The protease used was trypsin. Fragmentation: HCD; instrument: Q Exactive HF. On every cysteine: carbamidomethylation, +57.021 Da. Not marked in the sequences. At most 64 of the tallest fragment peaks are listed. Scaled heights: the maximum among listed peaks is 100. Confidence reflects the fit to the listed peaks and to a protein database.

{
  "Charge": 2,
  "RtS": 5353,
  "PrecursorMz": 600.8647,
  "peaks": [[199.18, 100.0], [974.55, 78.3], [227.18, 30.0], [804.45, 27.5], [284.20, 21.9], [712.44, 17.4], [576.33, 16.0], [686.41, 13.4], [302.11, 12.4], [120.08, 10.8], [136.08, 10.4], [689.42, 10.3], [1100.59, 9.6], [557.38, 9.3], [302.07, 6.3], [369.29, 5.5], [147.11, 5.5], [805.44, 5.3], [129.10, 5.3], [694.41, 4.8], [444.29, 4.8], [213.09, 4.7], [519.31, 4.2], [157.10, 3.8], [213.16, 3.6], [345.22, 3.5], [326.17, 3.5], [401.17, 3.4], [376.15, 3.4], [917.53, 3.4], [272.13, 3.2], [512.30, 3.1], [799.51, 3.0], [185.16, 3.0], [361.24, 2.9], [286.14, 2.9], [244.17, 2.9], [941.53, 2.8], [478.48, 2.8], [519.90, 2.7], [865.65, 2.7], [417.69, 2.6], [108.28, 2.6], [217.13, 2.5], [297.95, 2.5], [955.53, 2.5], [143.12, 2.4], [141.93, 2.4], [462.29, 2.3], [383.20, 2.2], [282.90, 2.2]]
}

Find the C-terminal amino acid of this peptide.
Lysine, symbol K.

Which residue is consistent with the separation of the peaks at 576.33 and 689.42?
gap=113.09; residue=leucine or isoleucine (L/I); residue mass=113.08

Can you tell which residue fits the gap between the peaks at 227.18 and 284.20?
The spacing of 57.02 matches glycine (G), whose residue mass is 57.02.

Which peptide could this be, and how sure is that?
* LIGIDLGGTTIK (0.99)

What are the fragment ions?
y1-H2O: 129.10
y1: 147.11
a2: 199.18
b2: 227.18
b3: 284.20
internal GID: 286.14
y3: 361.24
y4-H2O: 444.29
y4: 462.29
b5: 512.30
y5: 519.31
y6: 576.33
y7: 689.42
y8: 804.45
y9: 917.53
b10: 941.53
y10: 974.55
Likely also present: VGDEIEIVGLR, charge 2, m/z 600.34; its peaks: b2 157.10, b4 401.17, y5 557.38, y6 686.41, y10 1100.59